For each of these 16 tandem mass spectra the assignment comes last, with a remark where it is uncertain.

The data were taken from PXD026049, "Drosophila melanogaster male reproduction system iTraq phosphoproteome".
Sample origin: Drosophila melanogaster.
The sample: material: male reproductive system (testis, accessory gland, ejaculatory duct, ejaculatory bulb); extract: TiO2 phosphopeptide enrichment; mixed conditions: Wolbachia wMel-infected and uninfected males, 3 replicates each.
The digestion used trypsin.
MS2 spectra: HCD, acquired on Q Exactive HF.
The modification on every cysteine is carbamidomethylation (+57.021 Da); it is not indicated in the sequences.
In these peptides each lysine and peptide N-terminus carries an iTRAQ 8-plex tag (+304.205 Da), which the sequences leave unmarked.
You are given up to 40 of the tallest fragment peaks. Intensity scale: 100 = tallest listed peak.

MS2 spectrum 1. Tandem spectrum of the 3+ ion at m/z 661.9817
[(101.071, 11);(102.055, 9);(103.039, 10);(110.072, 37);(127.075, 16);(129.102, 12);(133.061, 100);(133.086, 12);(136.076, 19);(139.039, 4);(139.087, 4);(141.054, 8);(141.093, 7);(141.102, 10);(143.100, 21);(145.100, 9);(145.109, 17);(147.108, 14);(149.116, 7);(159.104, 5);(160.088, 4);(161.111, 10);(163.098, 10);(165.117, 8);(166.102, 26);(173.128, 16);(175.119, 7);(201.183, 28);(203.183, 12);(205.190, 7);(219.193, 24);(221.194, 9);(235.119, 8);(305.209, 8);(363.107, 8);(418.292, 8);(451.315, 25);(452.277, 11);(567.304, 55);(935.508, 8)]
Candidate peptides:
#1 FDPTLGPHSS(ph)DISIN [0.35]
#2 FDPTLGPHS(ph)SDISIN [0.30]
#3 FDPTLGPHSSDIS(ph)IN [0.25]
Assigned peaks for the leading candidate: 110.07 [imm H], 133.06 [y1], 452.28 [b1], 567.30 [b2], 935.51 [b6]

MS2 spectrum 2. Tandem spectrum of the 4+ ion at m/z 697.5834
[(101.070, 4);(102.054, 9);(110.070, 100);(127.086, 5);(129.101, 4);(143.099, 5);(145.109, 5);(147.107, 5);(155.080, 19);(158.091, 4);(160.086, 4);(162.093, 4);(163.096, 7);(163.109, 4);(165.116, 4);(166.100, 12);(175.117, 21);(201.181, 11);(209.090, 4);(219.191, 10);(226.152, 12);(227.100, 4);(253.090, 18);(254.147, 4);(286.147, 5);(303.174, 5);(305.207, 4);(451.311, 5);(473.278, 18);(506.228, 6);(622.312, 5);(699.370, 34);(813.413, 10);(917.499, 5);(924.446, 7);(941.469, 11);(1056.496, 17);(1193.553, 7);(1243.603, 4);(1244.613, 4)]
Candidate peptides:
#1 RGLGGGDGS(ph)AEPGVHDQNPEGLQR [0.90]
Cleavages seen: 9 of 23; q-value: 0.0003
Assigned peaks: 101.07 [imm Q], 102.05 [imm E], 110.07 [imm H], 127.09 [int. PG-CO], 155.08 [int. PG], 158.09 [y1-NH3], 175.12 [y1], 209.09 [int. EP-H2O], 227.10 [int. EP], 253.09 [int. HD], 254.15 [int. PGV], 286.15 [y2-NH3], 303.17 [y2], 305.21 [cleaved tag], 473.28 [y4], 506.23 [int. PGVHD], 622.31 [b11-H3PO4(2+)], 699.37 [y6], 813.41 [y7], 917.50 [b7], 924.45 [y8-NH3], 941.47 [y8], 1056.50 [y9], 1193.55 [y10]

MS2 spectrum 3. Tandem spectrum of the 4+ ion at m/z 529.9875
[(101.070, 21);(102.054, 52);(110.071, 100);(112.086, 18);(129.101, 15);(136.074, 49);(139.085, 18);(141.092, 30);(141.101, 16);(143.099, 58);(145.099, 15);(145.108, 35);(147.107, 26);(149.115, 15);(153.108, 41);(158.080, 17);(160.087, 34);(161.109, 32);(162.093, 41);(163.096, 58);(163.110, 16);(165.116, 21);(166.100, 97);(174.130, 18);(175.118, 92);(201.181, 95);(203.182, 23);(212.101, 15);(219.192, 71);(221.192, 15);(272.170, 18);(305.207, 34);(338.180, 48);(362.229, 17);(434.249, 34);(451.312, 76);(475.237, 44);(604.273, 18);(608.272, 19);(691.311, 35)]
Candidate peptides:
#1 EYRS(ph)YDDLSEHYR [0.40]
#2 EYRSY(ph)DDLSEHYR [0.35]
#3 EY(ph)RSYDDLSEHYR [0.25]
Assigned peaks for the leading candidate: 102.05 [imm E], 110.07 [imm H], 112.09 [imm R-NH3], 136.07 [imm Y], 175.12 [y1], 338.18 [y2], 434.25 [b1], 475.24 [y3], 604.27 [y4], 608.27 [b7-H3PO4(2+)], 691.31 [y5]

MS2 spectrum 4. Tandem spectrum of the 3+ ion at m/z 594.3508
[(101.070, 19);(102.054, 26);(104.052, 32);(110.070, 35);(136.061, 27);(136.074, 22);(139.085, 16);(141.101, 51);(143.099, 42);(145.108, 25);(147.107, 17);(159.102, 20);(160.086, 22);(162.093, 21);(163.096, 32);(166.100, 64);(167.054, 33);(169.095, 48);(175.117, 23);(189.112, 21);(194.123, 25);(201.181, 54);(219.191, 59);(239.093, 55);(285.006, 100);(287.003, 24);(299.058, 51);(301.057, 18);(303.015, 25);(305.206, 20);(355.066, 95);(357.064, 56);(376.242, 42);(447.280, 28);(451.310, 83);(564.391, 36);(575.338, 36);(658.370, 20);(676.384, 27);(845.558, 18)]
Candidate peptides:
#1 AAQTMEPALLK [0.90]
Cleavages seen: 4 of 10; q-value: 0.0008
Assigned peaks: 101.07 [imm Q], 102.05 [imm E], 104.05 [imm M], 447.28 [b2], 451.31 [y1], 575.34 [b3], 658.37 [b4-H2O], 676.38 [b4]

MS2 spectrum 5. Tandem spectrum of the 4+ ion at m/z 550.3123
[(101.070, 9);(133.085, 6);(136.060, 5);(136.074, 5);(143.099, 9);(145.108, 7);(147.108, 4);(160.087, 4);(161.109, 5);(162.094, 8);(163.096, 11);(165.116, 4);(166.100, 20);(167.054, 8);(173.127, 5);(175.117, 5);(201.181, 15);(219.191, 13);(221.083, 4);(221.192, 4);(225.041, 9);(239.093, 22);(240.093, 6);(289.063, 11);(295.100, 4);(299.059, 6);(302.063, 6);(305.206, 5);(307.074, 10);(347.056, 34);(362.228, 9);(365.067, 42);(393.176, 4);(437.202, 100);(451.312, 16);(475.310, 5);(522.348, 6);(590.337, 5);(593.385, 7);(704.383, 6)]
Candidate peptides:
#1 GLDGGNSASLSTLQAAK [0.90]
Cleavages seen: 7 of 16; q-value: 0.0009
Assigned peaks: 101.07 [imm Q], 305.21 [cleaved tag], 362.23 [b1], 451.31 [y1], 475.31 [b2], 522.35 [y2], 590.34 [b3], 593.39 [y3], 704.38 [b5]

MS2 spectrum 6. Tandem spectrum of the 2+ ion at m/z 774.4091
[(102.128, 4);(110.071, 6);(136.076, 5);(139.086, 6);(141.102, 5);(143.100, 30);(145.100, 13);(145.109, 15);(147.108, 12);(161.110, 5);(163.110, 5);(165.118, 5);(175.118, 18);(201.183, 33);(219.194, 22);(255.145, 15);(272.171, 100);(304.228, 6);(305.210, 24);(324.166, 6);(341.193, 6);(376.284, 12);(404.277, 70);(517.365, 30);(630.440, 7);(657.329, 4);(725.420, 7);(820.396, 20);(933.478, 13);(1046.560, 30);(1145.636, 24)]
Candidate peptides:
#1 VLLYSTQS(ph)PR [0.98]
Cleavages seen: 5 of 9
Assigned peaks: 136.08 [imm Y], 175.12 [y1], 255.15 [y2-NH3], 272.17 [y2], 305.21 [cleaved tag], 341.19 [y3-H3PO4], 376.28 [a1], 404.28 [b1], 517.37 [b2], 630.44 [b3], 657.33 [y6-H3PO4], 725.42 [parent-H3PO4(2+)], 820.40 [y7-H3PO4], 933.48 [y8-H3PO4], 1046.56 [y9-H3PO4]

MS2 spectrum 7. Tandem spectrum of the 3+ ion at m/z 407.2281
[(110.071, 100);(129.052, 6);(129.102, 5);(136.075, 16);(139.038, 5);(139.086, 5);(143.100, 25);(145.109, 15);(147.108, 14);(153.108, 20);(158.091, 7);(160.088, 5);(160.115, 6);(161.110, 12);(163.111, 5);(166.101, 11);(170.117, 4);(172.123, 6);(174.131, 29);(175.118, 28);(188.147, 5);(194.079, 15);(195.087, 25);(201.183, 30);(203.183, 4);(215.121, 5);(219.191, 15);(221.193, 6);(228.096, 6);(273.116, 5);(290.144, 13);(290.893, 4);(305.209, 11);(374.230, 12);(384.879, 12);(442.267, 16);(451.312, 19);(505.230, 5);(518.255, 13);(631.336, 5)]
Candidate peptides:
#1 HFLVEDR [0.99]
Cleavages seen: 5 of 6; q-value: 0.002
Assigned peaks: 110.07 [imm H], 158.09 [y1-NH3], 175.12 [y1], 273.12 [y2-NH3], 290.14 [y2], 305.21 [cleaved tag], 442.27 [b1], 518.26 [y4], 631.34 [y5]

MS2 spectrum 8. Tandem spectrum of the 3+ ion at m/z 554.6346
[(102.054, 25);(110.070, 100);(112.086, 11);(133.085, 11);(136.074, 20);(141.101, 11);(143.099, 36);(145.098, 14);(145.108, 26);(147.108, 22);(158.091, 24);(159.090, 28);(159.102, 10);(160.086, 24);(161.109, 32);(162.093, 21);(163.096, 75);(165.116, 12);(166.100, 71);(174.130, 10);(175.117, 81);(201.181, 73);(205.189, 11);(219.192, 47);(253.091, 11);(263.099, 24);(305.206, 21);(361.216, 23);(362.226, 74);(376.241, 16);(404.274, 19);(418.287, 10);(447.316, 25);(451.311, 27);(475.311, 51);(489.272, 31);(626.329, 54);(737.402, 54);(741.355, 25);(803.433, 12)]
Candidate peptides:
#1 GLFDALDHQSVR [0.99]
Cleavages seen: 8 of 11; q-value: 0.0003
Assigned peaks: 110.07 [imm H], 112.09 [imm R-NH3], 158.09 [y1-NH3], 175.12 [y1], 361.22 [y3], 362.23 [b1], 447.32 [a2], 475.31 [b2], 489.27 [y4], 626.33 [y5], 737.40 [b4], 741.36 [y6]

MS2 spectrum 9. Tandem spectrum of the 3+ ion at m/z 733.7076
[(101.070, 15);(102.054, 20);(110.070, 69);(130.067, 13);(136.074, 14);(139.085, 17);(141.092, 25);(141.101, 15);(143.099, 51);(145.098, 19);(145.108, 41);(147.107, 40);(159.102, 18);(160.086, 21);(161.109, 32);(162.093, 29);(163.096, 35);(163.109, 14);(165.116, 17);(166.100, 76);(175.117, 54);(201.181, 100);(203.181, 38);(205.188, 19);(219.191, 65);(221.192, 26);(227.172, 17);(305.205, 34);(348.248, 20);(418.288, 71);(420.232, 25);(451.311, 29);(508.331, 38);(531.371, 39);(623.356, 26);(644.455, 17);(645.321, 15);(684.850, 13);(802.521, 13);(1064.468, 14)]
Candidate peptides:
#1 IIIASPS(ph)DEEHDGK [0.75]
#2 IIIAS(ph)PSDEEHDGK [0.25]
Assigned peaks for the leading candidate: 102.05 [imm E], 110.07 [imm H], 305.21 [cleaved tag], 418.29 [b1], 451.31 [y1], 508.33 [y2], 531.37 [b2], 623.36 [y3], 644.46 [b3], 802.52 [b5]

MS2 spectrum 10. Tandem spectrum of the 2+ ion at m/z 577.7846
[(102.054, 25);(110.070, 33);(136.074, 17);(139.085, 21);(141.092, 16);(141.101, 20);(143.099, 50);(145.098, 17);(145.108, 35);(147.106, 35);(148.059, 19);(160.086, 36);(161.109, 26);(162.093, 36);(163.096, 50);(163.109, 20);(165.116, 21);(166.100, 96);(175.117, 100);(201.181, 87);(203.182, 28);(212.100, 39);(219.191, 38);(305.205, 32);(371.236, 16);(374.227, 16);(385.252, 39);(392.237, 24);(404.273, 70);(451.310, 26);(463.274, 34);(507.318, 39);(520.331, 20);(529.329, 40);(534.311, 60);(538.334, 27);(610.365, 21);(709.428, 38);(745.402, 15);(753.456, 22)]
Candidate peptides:
#1 SAAPNFDE [0.90]
Cleavages seen: 5 of 7; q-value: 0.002
Assigned peaks: 102.05 [imm E], 148.06 [y1], 305.21 [cleaved tag], 392.24 [b1], 463.27 [b2], 534.31 [b3], 745.40 [b5]

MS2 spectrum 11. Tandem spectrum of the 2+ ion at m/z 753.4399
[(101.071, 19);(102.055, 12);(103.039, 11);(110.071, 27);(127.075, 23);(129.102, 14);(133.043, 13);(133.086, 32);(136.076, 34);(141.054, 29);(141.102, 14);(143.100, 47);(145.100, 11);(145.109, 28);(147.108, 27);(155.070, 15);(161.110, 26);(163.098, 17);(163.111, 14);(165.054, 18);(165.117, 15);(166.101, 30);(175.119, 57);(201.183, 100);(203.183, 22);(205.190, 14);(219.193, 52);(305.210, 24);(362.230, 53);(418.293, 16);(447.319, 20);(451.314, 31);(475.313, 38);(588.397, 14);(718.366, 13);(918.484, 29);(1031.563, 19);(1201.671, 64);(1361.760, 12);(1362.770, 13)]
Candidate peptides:
#1 GLISLGNLCVR [0.98]
Cleavages seen: 5 of 10; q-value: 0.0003
Assigned peaks: 133.04 [imm C(cam)], 175.12 [y1], 305.21 [cleaved tag], 362.23 [b1], 447.32 [a2], 475.31 [b2], 588.40 [b3], 718.37 [y6], 918.48 [y8], 1031.56 [y9]

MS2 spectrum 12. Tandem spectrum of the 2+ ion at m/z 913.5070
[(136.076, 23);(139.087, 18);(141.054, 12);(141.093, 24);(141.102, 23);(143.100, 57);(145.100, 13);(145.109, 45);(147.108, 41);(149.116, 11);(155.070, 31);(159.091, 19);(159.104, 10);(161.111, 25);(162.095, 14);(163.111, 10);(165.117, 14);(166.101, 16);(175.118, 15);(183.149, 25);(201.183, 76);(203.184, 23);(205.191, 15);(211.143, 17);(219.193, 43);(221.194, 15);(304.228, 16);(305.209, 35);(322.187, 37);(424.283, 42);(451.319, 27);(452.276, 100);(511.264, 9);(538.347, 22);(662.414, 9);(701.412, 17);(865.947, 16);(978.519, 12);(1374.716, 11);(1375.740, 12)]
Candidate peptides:
#1 FPLWNYYSK [0.99]
Cleavages seen: 6 of 8; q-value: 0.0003
Assigned peaks: 136.08 [imm Y], 159.09 [imm W], 305.21 [cleaved tag], 424.28 [a1], 451.32 [y1], 452.28 [b1], 511.26 [int. PLWN], 538.35 [y2], 662.41 [b3], 701.41 [y3], 978.52 [y5], 1374.72 [y8]

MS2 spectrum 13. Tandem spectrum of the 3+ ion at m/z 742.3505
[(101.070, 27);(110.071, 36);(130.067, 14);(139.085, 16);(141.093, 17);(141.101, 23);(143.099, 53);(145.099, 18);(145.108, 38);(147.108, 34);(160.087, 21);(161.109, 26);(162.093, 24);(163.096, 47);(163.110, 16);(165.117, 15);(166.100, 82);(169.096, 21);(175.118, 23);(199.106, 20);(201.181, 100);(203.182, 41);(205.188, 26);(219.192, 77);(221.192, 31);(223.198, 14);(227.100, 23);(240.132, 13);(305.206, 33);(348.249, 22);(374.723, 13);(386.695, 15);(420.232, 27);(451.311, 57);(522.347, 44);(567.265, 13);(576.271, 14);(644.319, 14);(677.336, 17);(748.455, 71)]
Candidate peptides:
#1 NS(ph)HQSS(ph)ATSLPEAK [0.20]
#2 NS(ph)HQSSATS(ph)LPEAK [0.20]
#3 NS(ph)HQS(ph)SATSLPEAK [0.15]
#4 NS(ph)HQSSAT(ph)SLPEAK [0.15]
Assigned peaks for the leading candidate: 101.07 [imm Q], 110.07 [imm H], 305.21 [cleaved tag], 374.72 [y4(2+)], 451.31 [y1], 522.35 [y2], 644.32 [y9(2+)]

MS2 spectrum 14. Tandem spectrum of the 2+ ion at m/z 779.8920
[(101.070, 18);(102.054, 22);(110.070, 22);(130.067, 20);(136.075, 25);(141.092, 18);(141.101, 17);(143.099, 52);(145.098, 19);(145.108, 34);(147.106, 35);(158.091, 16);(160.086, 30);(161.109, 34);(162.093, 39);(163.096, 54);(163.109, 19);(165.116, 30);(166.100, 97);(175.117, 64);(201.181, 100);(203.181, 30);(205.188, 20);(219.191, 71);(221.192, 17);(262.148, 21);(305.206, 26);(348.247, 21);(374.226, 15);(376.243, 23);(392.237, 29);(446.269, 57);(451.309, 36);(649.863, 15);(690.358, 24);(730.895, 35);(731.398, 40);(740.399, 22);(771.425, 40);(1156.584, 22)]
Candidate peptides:
#1 STQS(ph)PLDLASR [0.90]
#2 ST(ph)QSPLDLASR [0.05]
Cleavages seen: 5 of 10; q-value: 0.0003
Assigned peaks for the leading candidate: 101.07 [imm Q], 158.09 [y1-NH3], 175.12 [y1], 262.15 [y2], 392.24 [b1], 446.27 [y4], 690.36 [b4-H3PO4], 730.90 [parent-H3PO4(2+)], 731.40 [parent-H3PO4(2+) iso1], 771.43 [y7]

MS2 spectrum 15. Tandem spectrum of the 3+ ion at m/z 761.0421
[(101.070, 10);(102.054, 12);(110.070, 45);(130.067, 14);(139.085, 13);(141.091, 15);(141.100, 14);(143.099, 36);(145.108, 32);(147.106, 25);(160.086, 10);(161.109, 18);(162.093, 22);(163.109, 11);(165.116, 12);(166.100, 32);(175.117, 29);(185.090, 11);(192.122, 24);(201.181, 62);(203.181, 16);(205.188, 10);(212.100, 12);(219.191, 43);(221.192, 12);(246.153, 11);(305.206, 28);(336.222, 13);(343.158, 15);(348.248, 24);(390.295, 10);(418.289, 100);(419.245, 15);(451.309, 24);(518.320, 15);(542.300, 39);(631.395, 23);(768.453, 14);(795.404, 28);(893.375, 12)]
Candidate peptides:
#1 LPVGGTSEASNAPSS(ph)PQAAR [0.80]
#2 LPVGGTSEASNAPS(ph)SPQAAR [0.10]
Assigned peaks for the leading candidate: 101.07 [imm Q], 102.05 [imm E], 175.12 [y1], 246.15 [y2], 390.30 [a1], 418.29 [b1], 542.30 [y5], 795.40 [y8-H3PO4], 893.38 [y8]

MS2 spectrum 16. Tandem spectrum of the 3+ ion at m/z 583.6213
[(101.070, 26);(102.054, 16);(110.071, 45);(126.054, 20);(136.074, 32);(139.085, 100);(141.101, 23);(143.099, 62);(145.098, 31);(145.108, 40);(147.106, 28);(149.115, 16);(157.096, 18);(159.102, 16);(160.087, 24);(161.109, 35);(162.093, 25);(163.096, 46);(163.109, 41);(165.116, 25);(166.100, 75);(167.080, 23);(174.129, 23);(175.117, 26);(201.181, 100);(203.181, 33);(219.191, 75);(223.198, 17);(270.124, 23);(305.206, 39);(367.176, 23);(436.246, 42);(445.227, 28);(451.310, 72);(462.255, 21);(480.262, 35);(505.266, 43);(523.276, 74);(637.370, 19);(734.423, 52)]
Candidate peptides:
#1 MSPMS(ph)PPGEK [0.98]
Cleavages seen: 5 of 9; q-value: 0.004
Assigned peaks: 102.05 [imm E], 305.21 [cleaved tag], 436.25 [b1], 451.31 [y1], 505.27 [b2-H2O], 523.28 [b2], 637.37 [y3], 734.42 [y4]